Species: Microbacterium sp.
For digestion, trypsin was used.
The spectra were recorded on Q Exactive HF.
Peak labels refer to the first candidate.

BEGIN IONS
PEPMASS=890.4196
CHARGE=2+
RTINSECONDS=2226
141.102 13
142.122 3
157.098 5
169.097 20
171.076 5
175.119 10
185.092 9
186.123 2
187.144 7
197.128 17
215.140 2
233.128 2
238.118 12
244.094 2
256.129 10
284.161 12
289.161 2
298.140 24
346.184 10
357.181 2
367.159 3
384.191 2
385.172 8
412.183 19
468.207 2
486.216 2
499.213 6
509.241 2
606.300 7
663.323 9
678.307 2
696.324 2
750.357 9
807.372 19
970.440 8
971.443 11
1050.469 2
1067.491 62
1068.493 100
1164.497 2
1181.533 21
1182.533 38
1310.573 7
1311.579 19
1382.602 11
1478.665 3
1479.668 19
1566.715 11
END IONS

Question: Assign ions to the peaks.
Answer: 175.12 is y1 +R, 289.16 is y2 +N, 346.18 is y3 +G, 509.24 is y4 +Y, 606.30 is y5 +P, 663.32 is y6 +G, 750.36 is y7 +S, 807.37 is y8 +G, 970.44 is y9 +Y, 1067.49 is y10 +P, 1181.53 is y11 +N, 1310.57 is y12 +E, 1478.67 is y14 +PA, 215.14 is b2 +LT, 1050.47 is y10-NH3, 1164.50 is y11-NH3, 197.13 is b2-H2O, 284.16 is b3-H2O, 696.32 is b7-NH3, 187.14 is a2, 238.12 is internal SPA-H2O, 256.13 is internal SPA, 298.14 is internal PAE, 385.17 is internal SPAE, 412.18 is internal PAEN

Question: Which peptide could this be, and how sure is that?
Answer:
* LTSPAENPYGSGPYGNR - confident